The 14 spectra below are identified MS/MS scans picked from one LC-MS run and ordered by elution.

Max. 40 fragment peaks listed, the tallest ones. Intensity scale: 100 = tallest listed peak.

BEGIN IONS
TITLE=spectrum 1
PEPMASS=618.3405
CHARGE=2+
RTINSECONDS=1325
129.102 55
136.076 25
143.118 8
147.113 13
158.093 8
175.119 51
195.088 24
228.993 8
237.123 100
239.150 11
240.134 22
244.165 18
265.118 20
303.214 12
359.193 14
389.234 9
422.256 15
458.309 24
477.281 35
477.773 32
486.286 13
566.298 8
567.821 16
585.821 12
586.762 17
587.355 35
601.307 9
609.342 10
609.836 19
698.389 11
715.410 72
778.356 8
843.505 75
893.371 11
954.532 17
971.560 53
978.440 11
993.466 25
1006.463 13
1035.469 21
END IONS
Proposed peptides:
#1 TYQKQEGLLR (99%)
Mods: none; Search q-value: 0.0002; Neutral mass: 1234.666 Da
Fragment annotation: 136.08 -> Y immonium, 158.09 -> y1-NH3+, 175.12 -> y1+, 237.12 -> a2+, 265.12 -> b2+, 422.26 -> y7++, 458.31 -> y4+, 477.28 -> y8-H2O++, 477.77 -> y8-NH3++, 486.29 -> y8++, 567.82 -> y9++, 587.36 -> y5+, 698.39 -> y6-NH3+, 715.41 -> y6+, 843.51 -> y7+, 954.53 -> y8-NH3+, 971.56 -> y8+

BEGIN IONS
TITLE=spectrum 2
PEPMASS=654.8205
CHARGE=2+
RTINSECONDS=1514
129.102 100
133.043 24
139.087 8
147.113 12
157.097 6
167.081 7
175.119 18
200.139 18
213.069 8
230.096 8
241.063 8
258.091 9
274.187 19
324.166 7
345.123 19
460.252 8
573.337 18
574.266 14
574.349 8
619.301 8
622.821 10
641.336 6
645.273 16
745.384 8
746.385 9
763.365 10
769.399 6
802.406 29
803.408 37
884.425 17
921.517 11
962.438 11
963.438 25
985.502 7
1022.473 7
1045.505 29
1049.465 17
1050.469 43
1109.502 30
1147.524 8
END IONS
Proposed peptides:
#1 AKSDEIEM[+15.9949]ELK (90%)
Mods: oxidation on M8; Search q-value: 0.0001; Neutral mass: 1307.626 Da
Fragment annotation: 129.10 -> y1-H2O+, 147.11 -> y1+, 200.14 -> b2+, 619.30 -> y10++, 622.82 -> parent-CH4SO++, 1022.47 -> y8+, 1045.51 -> y9-CH4SO+, 1109.50 -> y9+
Probable second peptide in the scan: C[+57.0215]PSC[+57.0215]GGDLGEVR (2+), giving 175.12 -> y1+, 258.09 -> b2+, 274.19 -> y2+, 345.12 -> b3+, 460.25 -> y4+, 573.34 -> y5+, 745.38 -> y7+, 802.41 -> y8+, 962.44 -> y9+, 1049.47 -> y10+

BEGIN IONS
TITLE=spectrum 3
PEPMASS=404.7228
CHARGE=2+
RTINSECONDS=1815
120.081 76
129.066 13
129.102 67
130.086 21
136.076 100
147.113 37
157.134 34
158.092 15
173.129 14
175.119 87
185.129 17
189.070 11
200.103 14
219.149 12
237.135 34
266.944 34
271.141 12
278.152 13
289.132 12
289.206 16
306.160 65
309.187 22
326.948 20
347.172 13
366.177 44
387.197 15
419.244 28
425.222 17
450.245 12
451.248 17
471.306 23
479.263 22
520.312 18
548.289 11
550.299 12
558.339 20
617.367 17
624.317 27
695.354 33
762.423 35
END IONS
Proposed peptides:
#1 LAAQFMK (99%)
Mods: none; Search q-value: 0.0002; Neutral mass: 807.431 Da
Fragment annotation: 120.08 -> F immonium, 129.10 -> y1-H2O+, 130.09 -> y1-NH3+, 147.11 -> y1+, 157.13 -> a2+, 185.13 -> b2+, 271.14 -> int. AAQ, 278.15 -> y2+, 347.17 -> int. AQF, 425.22 -> y3+, 624.32 -> y5+, 695.35 -> y6+

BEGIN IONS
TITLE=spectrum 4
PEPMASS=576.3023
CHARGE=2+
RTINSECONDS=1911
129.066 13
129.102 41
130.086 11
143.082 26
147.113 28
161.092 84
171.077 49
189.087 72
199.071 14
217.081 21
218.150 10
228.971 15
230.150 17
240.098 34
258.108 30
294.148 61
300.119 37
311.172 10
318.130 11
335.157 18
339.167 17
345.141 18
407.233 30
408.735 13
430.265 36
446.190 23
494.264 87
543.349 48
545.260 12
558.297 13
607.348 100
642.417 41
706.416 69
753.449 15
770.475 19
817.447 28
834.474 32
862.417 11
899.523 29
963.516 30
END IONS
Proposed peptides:
#1 TSEQVLSLM[+15.9949]K (99%)
Mods: oxidation on M9; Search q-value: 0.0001; Neutral mass: 1150.590 Da
Fragment annotation: 129.10 -> y1-H2O+, 130.09 -> y1-NH3+, 147.11 -> y1+, 161.09 -> a2+, 171.08 -> b2-H2O+, 189.09 -> b2+, 199.07 -> int. SE-H2O, 217.08 -> int. SE, 230.15 -> y2-CH4SO+, 240.10 -> int. EQ-H2O, 258.11 -> int. EQ, 294.15 -> y2+, 300.12 -> b3-H2O+, 318.13 -> b3+, 345.14 -> int. SEQ, 407.23 -> y3+, 408.74 -> y7-H2O++, 430.27 -> y4-CH4SO+, 446.19 -> b4+, 494.26 -> y4+, 543.35 -> y5-CH4SO+, 545.26 -> b5+, 607.35 -> y5+, 642.42 -> y6-CH4SO+, 706.42 -> y6+, 770.48 -> y7-CH4SO+, 817.45 -> y7-NH3+, 834.47 -> y7+, 899.52 -> y8-CH4SO+, 963.52 -> y8+

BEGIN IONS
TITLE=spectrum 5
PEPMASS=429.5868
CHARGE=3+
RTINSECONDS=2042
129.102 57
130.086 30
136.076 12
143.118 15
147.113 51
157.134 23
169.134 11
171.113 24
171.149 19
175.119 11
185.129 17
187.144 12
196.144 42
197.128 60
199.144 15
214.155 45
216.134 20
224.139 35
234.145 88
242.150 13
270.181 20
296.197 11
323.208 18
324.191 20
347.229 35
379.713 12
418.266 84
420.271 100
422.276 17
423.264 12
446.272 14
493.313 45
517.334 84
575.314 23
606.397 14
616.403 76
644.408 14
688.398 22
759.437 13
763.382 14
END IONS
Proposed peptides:
#1 IAIILHSASAYK (90%)
Mods: none; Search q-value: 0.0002; Neutral mass: 1285.739 Da
Fragment annotation: 129.10 -> y1-H2O+, 130.09 -> y1-NH3+, 136.08 -> Y immonium, 147.11 -> y1+, 157.13 -> a2+, 185.13 -> b2+, 763.38 -> y7+

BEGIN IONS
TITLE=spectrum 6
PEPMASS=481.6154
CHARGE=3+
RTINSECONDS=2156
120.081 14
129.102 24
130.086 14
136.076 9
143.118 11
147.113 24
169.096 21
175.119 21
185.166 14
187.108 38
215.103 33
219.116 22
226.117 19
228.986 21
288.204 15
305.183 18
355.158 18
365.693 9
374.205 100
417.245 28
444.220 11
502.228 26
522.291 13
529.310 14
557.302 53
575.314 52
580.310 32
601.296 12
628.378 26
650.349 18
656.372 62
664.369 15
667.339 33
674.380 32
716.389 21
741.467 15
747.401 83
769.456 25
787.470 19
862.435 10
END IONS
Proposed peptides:
#1 REGTLVLVGNVTGK (99%)
Mods: none; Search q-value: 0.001; Neutral mass: 1441.824 Da
Fragment annotation: 129.10 -> y1-H2O+, 130.09 -> y1-NH3+, 147.11 -> y1+, 187.11 -> y2-NH3+, 305.18 -> y3+, 444.22 -> b4+, 529.31 -> a5+, 557.30 -> b5+, 575.31 -> y6+, 628.38 -> a6+, 656.37 -> b6+, 674.38 -> y7+, 769.46 -> b7+, 787.47 -> y8+
Probable second peptide in the scan: VDPQEFVK (2+), giving 215.10 -> b2+, 522.29 -> y4+, 650.35 -> y5+, 747.40 -> y6+, 862.44 -> y7+

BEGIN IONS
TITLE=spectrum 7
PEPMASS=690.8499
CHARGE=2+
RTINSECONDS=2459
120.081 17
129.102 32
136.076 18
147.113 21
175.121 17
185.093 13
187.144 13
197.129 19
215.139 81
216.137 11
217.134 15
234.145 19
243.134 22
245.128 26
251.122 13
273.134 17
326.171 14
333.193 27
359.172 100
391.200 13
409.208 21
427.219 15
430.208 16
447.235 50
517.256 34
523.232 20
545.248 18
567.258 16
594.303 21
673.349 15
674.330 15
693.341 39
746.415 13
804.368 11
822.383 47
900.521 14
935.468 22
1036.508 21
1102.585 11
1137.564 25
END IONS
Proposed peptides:
#1 EITTIEGLSSDSK with an M+1 precursor (90%)
Mods: none; Neutral mass: 1379.685 Da (M+1 peak)
Fragment annotation: 129.10 -> y1-H2O+, 147.11 -> y1+, 215.14 -> a2+, 234.15 -> y2+, 243.13 -> b2+, 326.17 -> b3-H2O+, 427.22 -> b4-H2O+, 523.23 -> y5+, 693.34 -> y7+, 804.37 -> y8-H2O+, 822.38 -> y8+, 935.47 -> y9+, 1036.51 -> y10+, 1137.56 -> y11+

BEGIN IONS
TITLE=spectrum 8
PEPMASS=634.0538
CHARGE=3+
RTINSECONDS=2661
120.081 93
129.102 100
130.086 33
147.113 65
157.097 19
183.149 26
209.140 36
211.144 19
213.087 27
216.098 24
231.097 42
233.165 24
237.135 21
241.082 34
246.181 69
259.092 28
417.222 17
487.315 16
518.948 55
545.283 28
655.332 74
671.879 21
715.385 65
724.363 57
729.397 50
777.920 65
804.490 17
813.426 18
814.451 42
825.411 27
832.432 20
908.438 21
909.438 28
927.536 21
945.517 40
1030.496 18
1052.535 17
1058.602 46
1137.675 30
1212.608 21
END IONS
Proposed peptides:
#1 KVIAIHTPLLVGLQGGQR (90%)
Mods: none; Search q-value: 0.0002; Neutral mass: 1899.140 Da
Fragment annotation: 211.14 -> b2-NH3+, 417.22 -> y4+, 487.32 -> b9++, 545.28 -> y5+, 715.39 -> y7+, 814.45 -> y8+, 927.54 -> y9+, 1137.68 -> y11+

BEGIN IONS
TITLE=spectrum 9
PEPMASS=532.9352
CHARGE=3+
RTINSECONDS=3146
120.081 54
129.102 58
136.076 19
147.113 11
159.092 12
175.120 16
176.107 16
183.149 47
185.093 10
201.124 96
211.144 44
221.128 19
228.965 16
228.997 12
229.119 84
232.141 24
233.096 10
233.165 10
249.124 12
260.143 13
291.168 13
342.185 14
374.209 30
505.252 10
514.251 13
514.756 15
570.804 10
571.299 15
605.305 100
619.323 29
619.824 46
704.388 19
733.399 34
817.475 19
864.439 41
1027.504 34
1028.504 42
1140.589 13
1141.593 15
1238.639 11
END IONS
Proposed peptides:
#1 VEMPLYMKPFEGR (99%)
Mods: none; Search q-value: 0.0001; Neutral mass: 1595.784 Da
Fragment annotation: 120.08 -> F immonium, 136.08 -> Y immonium, 175.12 -> y1+, 183.15 -> int. PL-CO, 201.12 -> a2+, 211.14 -> int. PL, 229.12 -> b2+, 232.14 -> y2+, 260.14 -> int. MK, 342.19 -> int. MPL, 374.21 -> int. PLY, 505.25 -> y8-H2O++, 514.25 -> y8++, 514.76 -> y8++ M+1, 570.80 -> y9++, 605.31 -> y5+, 619.32 -> y10++, 733.40 -> y6+, 864.44 -> y7+, 1027.50 -> y8+, 1028.50 -> y8+ M+1, 1140.59 -> y9+, 1141.59 -> y9+ M+1

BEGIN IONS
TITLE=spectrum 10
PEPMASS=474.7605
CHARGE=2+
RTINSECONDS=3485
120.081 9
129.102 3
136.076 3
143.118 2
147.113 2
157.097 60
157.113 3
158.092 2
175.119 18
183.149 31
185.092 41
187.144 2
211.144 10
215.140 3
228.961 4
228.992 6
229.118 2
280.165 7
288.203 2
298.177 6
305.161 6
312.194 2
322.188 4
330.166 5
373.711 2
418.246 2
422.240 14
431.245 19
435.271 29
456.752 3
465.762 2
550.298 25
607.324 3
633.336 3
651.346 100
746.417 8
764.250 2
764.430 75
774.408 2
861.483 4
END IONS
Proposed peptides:
#1 SPLTDLFR (99%)
Mods: none; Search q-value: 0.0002; Neutral mass: 947.506 Da
Fragment annotation: 120.08 -> F immonium, 157.10 -> a2+, 158.09 -> y1-NH3+, 175.12 -> y1+, 183.15 -> int. PL-CO, 185.09 -> b2+, 187.14 -> int. LT-CO, 211.14 -> int. PL, 215.14 -> int. LT, 229.12 -> int. DL, 280.17 -> b3-H2O+, 298.18 -> b3+, 305.16 -> y2-NH3+, 312.19 -> int. PLT, 322.19 -> y2+, 330.17 -> int. LTD, 373.71 -> y6-H2O++, 418.25 -> y3-NH3+, 422.24 -> y7-H2O++, 431.25 -> y7++, 435.27 -> y3+, 550.30 -> y4+, 633.34 -> y5-H2O+, 651.35 -> y5+, 746.42 -> y6-H2O+, 764.43 -> y6+, 774.41 -> b7+, 861.48 -> y7+

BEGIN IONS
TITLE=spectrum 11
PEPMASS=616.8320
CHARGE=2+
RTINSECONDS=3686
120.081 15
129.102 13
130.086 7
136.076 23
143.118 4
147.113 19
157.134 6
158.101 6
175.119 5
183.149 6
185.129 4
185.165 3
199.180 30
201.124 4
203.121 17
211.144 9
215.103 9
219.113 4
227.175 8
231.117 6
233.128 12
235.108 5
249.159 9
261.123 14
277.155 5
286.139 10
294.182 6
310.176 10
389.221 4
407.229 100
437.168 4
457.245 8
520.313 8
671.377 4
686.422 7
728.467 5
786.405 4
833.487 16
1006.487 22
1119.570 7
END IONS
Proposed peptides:
#1 ILGYDTLYFK (99%)
Mods: none; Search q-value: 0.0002; Neutral mass: 1231.649 Da
Fragment annotation: 120.08 -> F immonium, 129.10 -> y1-H2O+, 130.09 -> y1-NH3+, 136.08 -> Y immonium, 147.11 -> y1+, 199.18 -> a2+, 227.18 -> b2+, 277.16 -> y2-NH3+, 294.18 -> y2+, 437.17 -> int. GYDT, 457.25 -> y3+, 671.38 -> y5+, 786.41 -> y6+, 1006.49 -> y8+, 1119.57 -> y9+

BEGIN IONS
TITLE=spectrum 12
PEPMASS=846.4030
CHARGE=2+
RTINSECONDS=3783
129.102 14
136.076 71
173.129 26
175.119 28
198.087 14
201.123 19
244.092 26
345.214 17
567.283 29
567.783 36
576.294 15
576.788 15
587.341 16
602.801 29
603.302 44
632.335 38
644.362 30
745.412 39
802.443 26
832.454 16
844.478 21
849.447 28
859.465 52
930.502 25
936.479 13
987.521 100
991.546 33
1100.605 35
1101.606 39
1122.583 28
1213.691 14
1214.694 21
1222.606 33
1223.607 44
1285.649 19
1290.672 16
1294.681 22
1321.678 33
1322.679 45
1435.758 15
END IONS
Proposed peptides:
#1 GDAYYMFVTGPEITK (99%)
Mods: none; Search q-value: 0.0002; Neutral mass: 1690.791 Da
Fragment annotation: 129.10 -> y1-H2O+, 136.08 -> Y immonium, 244.09 -> b3+, 587.34 -> y5+, 644.36 -> y6+, 745.41 -> y7+, 844.48 -> y8+, 991.55 -> y9+, 1122.58 -> y10+, 1285.65 -> y11+

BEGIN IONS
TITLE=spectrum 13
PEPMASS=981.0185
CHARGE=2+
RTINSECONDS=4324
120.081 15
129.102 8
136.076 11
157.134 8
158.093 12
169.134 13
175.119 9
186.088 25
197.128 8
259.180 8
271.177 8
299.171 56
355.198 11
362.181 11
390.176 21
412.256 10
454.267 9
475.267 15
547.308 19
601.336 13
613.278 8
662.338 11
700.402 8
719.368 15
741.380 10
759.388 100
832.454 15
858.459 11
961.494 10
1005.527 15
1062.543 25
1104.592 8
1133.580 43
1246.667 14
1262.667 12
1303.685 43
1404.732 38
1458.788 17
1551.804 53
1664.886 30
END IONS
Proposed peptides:
#1 AIGGGFPVSAVFVPDSIAEK (90%)
Mods: none; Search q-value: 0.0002; Neutral mass: 1960.022 Da
Fragment annotation: 120.08 -> F immonium, 129.10 -> y1-H2O+, 157.13 -> a2+, 271.18 -> a4+, 299.17 -> b4+, 355.20 -> int. PVSA, 454.27 -> int. PVSAV, 547.31 -> y5+, 601.34 -> int. PVSAVF, 662.34 -> y6+, 741.38 -> y7-H2O+, 759.39 -> y7+, 858.46 -> y8+, 1005.53 -> y9+, 1104.59 -> y10+, 1262.67 -> y12+, 1458.79 -> y14+

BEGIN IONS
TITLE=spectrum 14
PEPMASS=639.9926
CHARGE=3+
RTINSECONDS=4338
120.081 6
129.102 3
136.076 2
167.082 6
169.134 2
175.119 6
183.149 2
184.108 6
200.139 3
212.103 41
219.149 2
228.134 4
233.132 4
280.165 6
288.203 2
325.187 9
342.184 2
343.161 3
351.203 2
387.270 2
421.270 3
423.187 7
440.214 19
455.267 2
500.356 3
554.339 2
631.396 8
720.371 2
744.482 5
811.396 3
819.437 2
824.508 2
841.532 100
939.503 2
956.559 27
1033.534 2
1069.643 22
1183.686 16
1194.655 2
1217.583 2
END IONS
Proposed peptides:
#1 M[+15.9949]IVDLIYDKGFMGMLR (90%)
Mods: oxidation on M1; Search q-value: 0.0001; Neutral mass: 1916.956 Da
Fragment annotation: 120.08 -> F immonium, 136.08 -> Y immonium, 175.12 -> y1+, 233.13 -> a2+, 288.20 -> y2+, 342.18 -> b3-H2O+, 811.40 -> y7+, 1217.58 -> y10+

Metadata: The sample: organism: Metallosphaera javensis; material: whole cells; treatment: none (host monoculture). The protein sample was treated with trypsin for digestion. Mass spectrometer: Orbitrap Exploris 480. Fragmentation method: HCD.